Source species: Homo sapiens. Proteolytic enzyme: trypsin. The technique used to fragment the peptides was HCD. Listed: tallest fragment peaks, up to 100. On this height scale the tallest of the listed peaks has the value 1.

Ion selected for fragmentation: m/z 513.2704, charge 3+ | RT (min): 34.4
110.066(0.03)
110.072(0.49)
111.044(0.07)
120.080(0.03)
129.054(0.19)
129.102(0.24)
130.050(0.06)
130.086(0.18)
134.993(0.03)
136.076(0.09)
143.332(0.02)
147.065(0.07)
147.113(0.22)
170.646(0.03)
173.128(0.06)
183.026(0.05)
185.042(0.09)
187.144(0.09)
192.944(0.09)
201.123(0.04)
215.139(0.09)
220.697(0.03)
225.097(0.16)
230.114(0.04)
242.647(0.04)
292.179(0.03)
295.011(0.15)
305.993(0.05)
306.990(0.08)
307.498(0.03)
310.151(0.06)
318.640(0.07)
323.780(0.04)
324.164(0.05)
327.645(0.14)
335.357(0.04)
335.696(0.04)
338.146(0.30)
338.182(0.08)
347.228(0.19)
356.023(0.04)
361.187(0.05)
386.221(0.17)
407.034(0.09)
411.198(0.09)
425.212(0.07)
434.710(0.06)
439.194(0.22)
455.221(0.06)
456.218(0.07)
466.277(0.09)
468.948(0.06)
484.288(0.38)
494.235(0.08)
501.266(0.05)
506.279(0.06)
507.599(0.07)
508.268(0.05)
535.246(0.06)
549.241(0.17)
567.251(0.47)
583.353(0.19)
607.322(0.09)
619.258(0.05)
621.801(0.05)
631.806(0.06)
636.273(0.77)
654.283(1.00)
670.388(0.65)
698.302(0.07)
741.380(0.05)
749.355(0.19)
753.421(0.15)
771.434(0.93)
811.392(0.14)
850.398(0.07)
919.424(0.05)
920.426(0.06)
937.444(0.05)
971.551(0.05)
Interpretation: [+42.0106]-SAHTQSLTSVHSIK (0.99)
PTMs: acetylation on the N-terminus; Calculated mass: 1536.7896 Da; Intensity explained: 78%; From protein: Centrosomal protein POC5 (POC5, Q8NA72); Position in protein: 559-572; Taxon: Homo sapiens; Measured neutral mass: 1536.789 Da; Stretches of unproven order: A2-H3, S12-I13
Peak assignments: 110.072: imm(H), 129.102: y1-H2O, 130.050: b1, 130.086: y1-NH3, 147.113: y1, 173.128: internal SL-CO, 187.144: internal LT-CO, 201.123: internal SL, 215.139: internal LT, 225.097: internal HS, 230.114: internal TQ, 242.647: y4^2, 292.179: y5^2, 310.151: a3, 318.640: b6-H2O^2, 324.164: internal SVH, 327.645: b6^2, 335.696: y6^2, 338.146: b3, 338.182: internal HSI, 347.228: y3, 386.221: y7^2, 411.198: a4, 425.212: internal TSVH, 434.710: b8^2, 439.194: b4, 466.277: y4-H2O, 484.288: y4, 507.599: precursor-NH3^3, 549.241: b5-H2O, 567.251: b5, 583.353: y5, 636.273: b6-H2O, 654.283: b6, 670.388: y6, 749.355: b7-H2O, 753.421: y7-H2O, 771.434: y7, 850.398: b8-H2O, 937.444: b9-H2O, 971.551: y9